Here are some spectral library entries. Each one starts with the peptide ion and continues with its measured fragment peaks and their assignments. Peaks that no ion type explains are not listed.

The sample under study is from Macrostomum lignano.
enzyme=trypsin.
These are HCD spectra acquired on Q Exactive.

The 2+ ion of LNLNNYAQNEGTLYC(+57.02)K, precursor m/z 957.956
129.1025 12 y1-H2O
130.0865 7 y1-NH3
136.0759 17 imm. Y
147.1129 15 y1
200.1396 17 a2
211.1080 18 b2-NH3
228.1346 100 b2
229.0932 11 NN internal
289.1337 6 y2-H2O
307.1435 57 y2
324.1013 10 YC(+57.02) internal
341.2181 12 b3
342.1776 15 NLN internal
392.1570 8 NNY internal
470.2069 41 y3
552.2783 13 b5-NH3
583.2915 18 y4
684.3404 8 y5
715.3401 7 b6-NH3
741.3616 30 y6
870.4037 13 y7
984.4462 22 y8
1095.4788 14 y9-NH3
1112.5055 11 y9
1183.5427 30 y10
1346.6018 9 y11
1460.6453 7 y12
Probability: 99%